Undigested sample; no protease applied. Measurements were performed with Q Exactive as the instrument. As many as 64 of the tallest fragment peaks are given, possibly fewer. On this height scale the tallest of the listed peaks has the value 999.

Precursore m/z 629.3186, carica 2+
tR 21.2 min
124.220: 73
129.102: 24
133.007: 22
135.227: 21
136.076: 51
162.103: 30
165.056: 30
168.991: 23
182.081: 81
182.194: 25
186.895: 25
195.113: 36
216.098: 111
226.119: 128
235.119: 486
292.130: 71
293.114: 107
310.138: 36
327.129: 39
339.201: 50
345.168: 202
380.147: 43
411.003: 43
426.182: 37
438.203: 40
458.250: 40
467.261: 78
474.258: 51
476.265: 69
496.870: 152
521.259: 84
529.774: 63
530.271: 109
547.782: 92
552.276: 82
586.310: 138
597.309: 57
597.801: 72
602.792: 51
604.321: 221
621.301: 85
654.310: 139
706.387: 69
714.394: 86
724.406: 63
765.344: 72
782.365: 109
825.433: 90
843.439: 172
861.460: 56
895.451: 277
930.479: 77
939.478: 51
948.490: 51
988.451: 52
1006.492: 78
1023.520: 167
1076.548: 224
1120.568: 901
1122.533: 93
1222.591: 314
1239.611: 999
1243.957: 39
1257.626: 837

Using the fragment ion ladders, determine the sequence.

Since the precursor at m/z 629.3186 has charge 2+, its neutral mass is 1256.623 Da.

y-ion series, C-terminus onward, starting at 19.018 (water plus a proton):
y1 182.081: +163.063 = Y
y2 310.138: +128.057 = Q
y ion 654.310: +344.172 = residues left unassigned
y ion 782.365: +128.055 = Q
y ion 895.451: +113.086 = L/I
y ion 1023.520: +128.069 = Q
y ion 1120.568: +97.048 = P
Whole peptide (MH+) minus the last y ion: 137.06 = H

b ions, from the N-terminus, starting at a proton (1.007):
b2 235.119: +234.112 = possibly A + Y, or F + S, or H + P
b4 476.265: +241.146 = possibly L/I + Q
b5 604.321: +128.056 = Q
b7 861.460: +257.139 = possibly E + K, or R + T
b8 948.490: +87.030 = S
b9 1076.548: +128.058 = Q
Difference between MH+ less water and the last b ion: 163.07 = Y

These singly charged ions give only part of the sequence: HPQLQ[257.139 Da]SQY. Any L could be I.

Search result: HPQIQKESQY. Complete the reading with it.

- KE: calculated 257.138, observed 257.139
Peptide mass: 1256.615 Da (calculated).

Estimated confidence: high
Interpreted peaks:
ion	m/z
y9	1120.568
precursor	1257.626
b2	235.119
y7	895.451
b9	1076.548
b5	604.321
b3-H2O	345.168
b7-H2O	843.439
y8	1023.520
y5	654.310
b5-H2O	586.310
int(PQ)	226.119
int(SQ)	216.098
b9-NH3^2+	530.271
y6	782.365
y2-NH3	293.114
y9-NH3^2+	552.276
y1	182.081
y8-NH3	1006.492
int(PQIQ)	467.261
b8-H2O	930.479
y6-NH3	765.344
y2-H2O	292.130
b4	476.265
b9-H2O^2+	529.774
b7	861.460
Imm-Y	136.076
b8	948.490
int(PQI)	339.201
y3-NH3	380.147
b4-H2O	458.250
y2	310.138